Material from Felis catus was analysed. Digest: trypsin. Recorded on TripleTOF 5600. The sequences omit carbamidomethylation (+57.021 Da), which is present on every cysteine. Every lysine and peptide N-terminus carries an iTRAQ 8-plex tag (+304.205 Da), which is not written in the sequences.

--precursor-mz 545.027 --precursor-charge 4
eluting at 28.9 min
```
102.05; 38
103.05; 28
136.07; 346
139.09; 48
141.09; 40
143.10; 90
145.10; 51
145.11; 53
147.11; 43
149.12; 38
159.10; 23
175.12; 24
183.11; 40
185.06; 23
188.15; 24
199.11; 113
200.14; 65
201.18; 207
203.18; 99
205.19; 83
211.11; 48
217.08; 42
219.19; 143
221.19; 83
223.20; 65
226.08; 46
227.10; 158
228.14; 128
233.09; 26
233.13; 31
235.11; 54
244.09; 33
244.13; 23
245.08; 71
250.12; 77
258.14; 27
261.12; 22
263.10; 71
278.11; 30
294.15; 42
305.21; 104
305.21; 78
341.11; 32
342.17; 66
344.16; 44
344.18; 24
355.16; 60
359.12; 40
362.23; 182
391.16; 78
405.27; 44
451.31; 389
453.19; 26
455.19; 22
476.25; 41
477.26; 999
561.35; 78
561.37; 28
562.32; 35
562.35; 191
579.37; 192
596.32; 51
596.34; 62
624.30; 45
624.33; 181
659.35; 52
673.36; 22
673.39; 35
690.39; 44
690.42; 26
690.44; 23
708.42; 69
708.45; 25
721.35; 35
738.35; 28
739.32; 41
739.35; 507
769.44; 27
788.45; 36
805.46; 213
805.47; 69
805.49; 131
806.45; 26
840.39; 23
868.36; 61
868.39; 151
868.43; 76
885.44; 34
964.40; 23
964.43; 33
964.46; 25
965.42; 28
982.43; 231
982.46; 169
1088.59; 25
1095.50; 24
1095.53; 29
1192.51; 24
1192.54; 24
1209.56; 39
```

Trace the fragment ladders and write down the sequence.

The neutral mass calculated from the precursor m/z 545.027 and charge 4+ is 2176.079 Da.

Start at 19.018 (water plus a proton) and follow the y series from the C-terminus:
y1 451.31: +432.29 = K(+304.21)
y2 579.37: +128.06 = Q
y3 708.42: +129.05 = E
y4 805.47: +97.05 = P
Step from the last y ion to MH+: 1371.62 = a stretch that the mass alone does not identify

b series, read from the N-terminus, beginning at a proton (1.007):
b1 362.23: +361.22 = G with the terminal +304.21
b2 477.26: +115.03 = D
b3 624.33: +147.07 = F
b4 739.35: +115.02 = D
b5 868.39: +129.04 = E
b6 982.43: +114.04 = N
b7 1095.53: +113.10 = L/I
b8 1209.56: +114.03 = N

Joining the ladders at b 1209.56 and y 805.47: 163.06 = Y

Result: GDFDENLNYPEQK, 2176.090 Da (calculated). The ladders do not distinguish L from I.

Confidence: 99%
Peaks accounted for:
mz,ion
451.31,y1 +K
579.37,y2 +Q
708.42,y3 +E
805.47,y4 +P
362.23,b1 +G
477.26,b2 +D
624.33,b3 +F
739.35,b4 +D
868.39,b5 +E
982.43,b6 +N
1095.53,b7 +L
1209.56,b8 +N
562.35,y2-17
788.45,y4-17
476.25,y5-17^2
721.35,b4-18
964.43,b6-18
965.42,b6-17
1192.54,b8-17
199.11,internal-PE-28
226.08,internal-EN-18
227.10,internal-PE
235.11,internal-DF-28
244.09,internal-EN
250.12,internal-NY-28
261.12,internal-YP
263.10,internal-DF
278.11,internal-NY
341.11,internal-DEN-18
342.17,internal-NLN
355.16,internal-PEQ
359.12,internal-DEN
102.05,imm E
136.07,imm Y
305.21,intact tag